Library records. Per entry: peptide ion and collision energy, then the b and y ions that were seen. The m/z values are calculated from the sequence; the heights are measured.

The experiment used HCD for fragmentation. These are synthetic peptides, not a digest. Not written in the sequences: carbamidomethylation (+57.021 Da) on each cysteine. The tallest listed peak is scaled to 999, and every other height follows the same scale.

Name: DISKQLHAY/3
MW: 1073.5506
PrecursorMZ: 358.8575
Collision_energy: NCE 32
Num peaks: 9
182.081 999 y1
229.118 118 b2
253.118 370 y2
380.211 250 y6^2+
390.177 815 y3
423.727 278 y7^2+
503.261 243 y4
631.320 340 y5
759.415 77 y6

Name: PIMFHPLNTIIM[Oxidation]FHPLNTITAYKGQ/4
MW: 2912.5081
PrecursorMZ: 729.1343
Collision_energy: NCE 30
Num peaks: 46
147.076 424 y1
204.098 174 y2
211.144 583 b2
313.660 86 b5^2+
332.193 671 y3
334.174 50 y6^2+
342.185 122 b3
362.186 132 b6^2+
418.728 151 b7^2+
475.749 130 b8^2+
489.253 86 b4
495.256 401 y4
526.273 299 b9^2+
546.277 32 y14^3+
566.293 291 y5
570.295 70 b14^3+
582.815 85 b10^2+
603.330 160 y11^2+
626.312 640 b5
639.357 127 b11^2+
640.341 124 b16^3+
667.341 999 y6
671.859 38 y12^2+
678.355 117 b17^3+
712.037 138 b18^3+
712.875 72 b12^2+
763.408 52 y20^3+
780.425 122 y7
783.415 69 b20^3+
809.095 49 y21^3+
818.911 56 y14^2+
854.939 70 b14^2+
875.453 223 y15^2+
881.473 105 y8
901.798 226 y23^3+
931.995 52 y16^2+
939.492 166 y24^3+
960.007 53 b16^2+
995.516 129 y9
1017.029 154 b17^2+
1039.541 125 y18^2+
1051.539 96 b9
1067.552 331 b18^2+
1144.609 134 y20^2+
1205.652 212 y11
1210.137 60 b21^2+

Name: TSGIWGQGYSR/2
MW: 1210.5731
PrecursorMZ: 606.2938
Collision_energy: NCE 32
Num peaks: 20
175.119 38 y1
189.087 99 b2
246.108 275 b3
262.151 35 y2
305.651 4 y5^2+
359.193 77 b4
425.214 22 y3
427.201 50 y7^2+
482.236 131 y4
483.743 4 y8^2+
545.272 36 b5
555.770 2 y10^2+
602.293 10 b6
610.294 80 y5
667.316 632 y6
730.352 4 b7
853.395 999 y7
966.479 52 y8
1023.501 173 y9
1110.533 20 y10

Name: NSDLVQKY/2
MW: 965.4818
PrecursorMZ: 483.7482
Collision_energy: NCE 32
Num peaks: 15
182.081 349 y1
202.082 596 b2
269.155 10 y4^2+
310.176 999 y2
317.109 397 b3
325.697 27 y5^2+
393.211 15 b7^2+
430.193 165 b4
438.235 401 y3
529.262 66 b5
537.303 424 y4
650.387 291 y5
657.320 13 b6
765.414 268 y6
852.446 168 y7

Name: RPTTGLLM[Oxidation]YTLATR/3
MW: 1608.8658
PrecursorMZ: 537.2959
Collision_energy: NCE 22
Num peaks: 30
175.119 44 y1
230.648 16 y4^2+
254.161 17 b2
276.167 97 y2
281.171 56 y5^2+
313.685 100 b6^2+
347.204 370 y3
355.209 12 b3
362.703 152 y6^2+
370.227 343 b7^2+
436.221 431 y7^2+
443.744 963 b8^2+
456.257 14 b4
460.288 590 y4
492.763 300 y8^2+
513.278 135 b5
525.276 279 b9^2+
561.336 719 y5
575.800 387 b10^2+
626.362 742 b6
632.342 68 b11^2+
667.860 55 b12^2+
718.384 15 b13^2+
724.399 999 y6
739.446 683 b7
871.434 323 y7
886.482 294 b8
984.518 27 y8
1049.545 52 b9
1150.593 19 b10

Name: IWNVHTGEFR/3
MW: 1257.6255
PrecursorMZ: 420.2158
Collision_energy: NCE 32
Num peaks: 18
175.119 188 y1
300.171 72 b2
322.187 728 y2
325.674 6 b5^2+
373.683 578 y6^2+
376.198 3 b6^2+
414.214 203 b3
423.217 115 y7^2+
451.230 37 y3
480.238 230 y8^2+
508.251 494 y4
513.282 4 b4
542.764 18 b9^2+
573.278 193 y9^2+
609.299 999 y5
746.358 834 y6
845.426 234 y7
959.469 118 y8